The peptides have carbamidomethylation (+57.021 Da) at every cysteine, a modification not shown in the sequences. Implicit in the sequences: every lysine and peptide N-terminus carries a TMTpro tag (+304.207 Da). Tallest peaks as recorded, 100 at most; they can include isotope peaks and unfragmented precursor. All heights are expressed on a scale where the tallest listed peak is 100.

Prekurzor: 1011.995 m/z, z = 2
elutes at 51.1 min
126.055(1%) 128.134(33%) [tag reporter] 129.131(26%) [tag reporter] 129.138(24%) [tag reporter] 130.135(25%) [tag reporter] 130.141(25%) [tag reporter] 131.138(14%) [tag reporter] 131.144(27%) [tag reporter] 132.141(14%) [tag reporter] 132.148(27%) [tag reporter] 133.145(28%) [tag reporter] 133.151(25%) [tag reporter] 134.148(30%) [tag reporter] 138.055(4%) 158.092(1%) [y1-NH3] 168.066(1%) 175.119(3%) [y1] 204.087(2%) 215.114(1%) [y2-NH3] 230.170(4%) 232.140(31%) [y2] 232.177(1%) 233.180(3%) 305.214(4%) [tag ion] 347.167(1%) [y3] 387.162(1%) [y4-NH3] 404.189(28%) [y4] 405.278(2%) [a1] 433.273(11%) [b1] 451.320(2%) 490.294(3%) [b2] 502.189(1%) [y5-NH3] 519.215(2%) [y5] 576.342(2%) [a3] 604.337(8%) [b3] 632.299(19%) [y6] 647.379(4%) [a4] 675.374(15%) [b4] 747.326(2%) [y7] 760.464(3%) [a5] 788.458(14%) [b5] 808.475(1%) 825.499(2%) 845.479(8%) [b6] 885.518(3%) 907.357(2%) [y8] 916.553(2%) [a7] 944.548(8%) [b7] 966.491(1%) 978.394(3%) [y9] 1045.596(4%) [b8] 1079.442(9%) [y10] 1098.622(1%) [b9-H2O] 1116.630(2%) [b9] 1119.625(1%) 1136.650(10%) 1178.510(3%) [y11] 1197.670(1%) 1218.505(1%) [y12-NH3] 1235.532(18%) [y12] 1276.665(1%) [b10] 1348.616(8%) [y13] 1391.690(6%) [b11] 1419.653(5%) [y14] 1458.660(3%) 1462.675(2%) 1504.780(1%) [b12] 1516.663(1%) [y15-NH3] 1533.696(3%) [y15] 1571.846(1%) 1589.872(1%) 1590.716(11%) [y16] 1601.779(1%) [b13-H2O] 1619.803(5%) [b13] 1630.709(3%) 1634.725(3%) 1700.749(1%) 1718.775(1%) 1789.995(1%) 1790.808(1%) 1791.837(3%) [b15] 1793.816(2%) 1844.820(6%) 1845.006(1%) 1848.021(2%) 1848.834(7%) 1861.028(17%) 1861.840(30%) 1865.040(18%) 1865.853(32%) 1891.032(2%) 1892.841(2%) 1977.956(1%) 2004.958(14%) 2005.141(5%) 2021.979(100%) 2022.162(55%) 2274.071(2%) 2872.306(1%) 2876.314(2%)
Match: QGNAIGVTACDIDGDGR, firm
Modifications: only the fixed ones; Bonds covered: 16 of 16; Taxon: Rattus norvegicus; Precursor neutral mass: 2021.975 Da; Order not shown by the fragments: none

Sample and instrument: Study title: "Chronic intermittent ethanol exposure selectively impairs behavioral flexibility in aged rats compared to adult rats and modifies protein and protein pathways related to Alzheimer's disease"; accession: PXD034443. The sample is from Rattus norvegicus. Experimental condition: material: hippocampus; time: aged (70 weeks old at start); tmt mix: ethanol gavage and water gavage rats; fraction: 13. Protease: trypsin. Analysis was carried out on Q Exactive HF.